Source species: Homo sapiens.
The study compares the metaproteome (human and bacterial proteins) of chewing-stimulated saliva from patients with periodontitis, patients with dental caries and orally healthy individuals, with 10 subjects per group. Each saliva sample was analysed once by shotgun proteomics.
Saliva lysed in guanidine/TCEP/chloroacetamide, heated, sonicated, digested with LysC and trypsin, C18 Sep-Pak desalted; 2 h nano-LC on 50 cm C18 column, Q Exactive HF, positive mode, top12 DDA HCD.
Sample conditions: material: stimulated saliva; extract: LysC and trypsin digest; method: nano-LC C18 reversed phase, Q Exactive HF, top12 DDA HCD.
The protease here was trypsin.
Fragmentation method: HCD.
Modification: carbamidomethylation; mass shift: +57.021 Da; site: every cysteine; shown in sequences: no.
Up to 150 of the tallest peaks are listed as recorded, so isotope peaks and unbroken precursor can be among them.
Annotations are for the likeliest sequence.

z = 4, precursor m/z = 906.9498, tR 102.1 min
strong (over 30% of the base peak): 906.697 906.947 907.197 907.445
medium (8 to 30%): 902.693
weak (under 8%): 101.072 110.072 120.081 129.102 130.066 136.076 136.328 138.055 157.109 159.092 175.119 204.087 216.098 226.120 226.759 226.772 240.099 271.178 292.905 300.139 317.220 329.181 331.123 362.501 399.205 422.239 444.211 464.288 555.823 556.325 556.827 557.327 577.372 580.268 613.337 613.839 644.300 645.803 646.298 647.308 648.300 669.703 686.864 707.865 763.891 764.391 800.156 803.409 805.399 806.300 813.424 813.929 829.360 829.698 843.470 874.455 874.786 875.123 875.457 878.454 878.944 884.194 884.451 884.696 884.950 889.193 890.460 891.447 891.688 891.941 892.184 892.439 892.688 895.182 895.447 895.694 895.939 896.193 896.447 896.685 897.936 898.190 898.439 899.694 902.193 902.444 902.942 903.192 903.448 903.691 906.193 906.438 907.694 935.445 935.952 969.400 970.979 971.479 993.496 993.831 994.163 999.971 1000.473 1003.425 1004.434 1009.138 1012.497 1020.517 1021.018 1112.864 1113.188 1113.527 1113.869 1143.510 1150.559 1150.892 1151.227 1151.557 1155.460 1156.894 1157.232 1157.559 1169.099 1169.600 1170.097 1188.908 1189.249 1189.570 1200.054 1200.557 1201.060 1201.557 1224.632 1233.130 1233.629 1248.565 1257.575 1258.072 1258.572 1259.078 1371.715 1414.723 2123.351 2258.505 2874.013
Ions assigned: 175.119 y1+ +R; 555.823 y9++; 613.337 y10++ +D; 813.424 y13++ +WVD; 970.979 y16++ +GEE; 1020.517 y17++ +V; 1169.099 y20++ +PTV; 1233.130 y21++ +Q; 874.455 y22+++ +R; 993.496 y26+++; 646.298 b5+; 1003.425 b9+; 580.268 b10++ +R; 644.300 b11++ +Q; 935.445 b17++; 999.971 b18++ +E; 1200.054 b21++ +WVD; 1257.575 b22++ +D; 1112.864 b29+++; 1150.559 b30+++ +L; 157.109 y1-H2O+; 271.178 y2-NH3+; 1248.565 b22-H2O++; 902.193 precursor-H2O++++; 902.444 precursor-NH3++++; 906.697 precursor++++; 226.120 internal QP; 101.072 Imm-Q; 110.072 Imm-H; 159.092 Imm-W; 556.325 y9++ isotope; 556.827 y9++ 2nd isotope; 557.327 y9++ 3rd isotope; 613.839 y10++ isotope; 813.929 y13++ isotope; 874.786 y22+++ isotope; 875.123 y22+++ 2nd isotope; 875.457 y22+++ 3rd isotope; 902.693 precursor-NH3++++ isotope; 902.942 precursor-NH3++++ 2nd isotope; 903.192 precursor-NH3++++ 3rd isotope; 906.947 precursor++++ isotope; 907.197 precursor++++ 2nd isotope; 907.445 precursor++++ 3rd isotope; 935.952 b17++ isotope; 971.479 y16++ isotope; 993.831 y26+++ isotope; 994.163 y26+++ 2nd isotope; 1000.473 b18++ isotope; 1004.434 b9+ isotope; 1021.018 y17++ isotope; 1150.892 b30+++ isotope; 1151.227 b30+++ 2nd isotope; 1151.557 b30+++ 3rd isotope; 1169.600 y20++ isotope; 1170.097 y20++ 2nd isotope; 1200.557 b21++ isotope; 1201.060 b21++ 2nd isotope; 1201.557 b21++ 3rd isotope; 1233.629 y21++ isotope; 1258.072 b22++ isotope; 1258.572 b22++ 2nd isotope; 1259.078 b22++ 3rd isotope
Proposed peptide: RCVTEGQGDRQPTVVGEEWVDDHSRETVILR selected as M+1 - 90%
Elemental formula: C151H243N49O53S | Intensity explained: 90% | Bonds covered: 12 of 30 | Protein: Cornulin (CRNN, Q9UBG3) | Observed mass: 3623.770 Da (M+1 peak)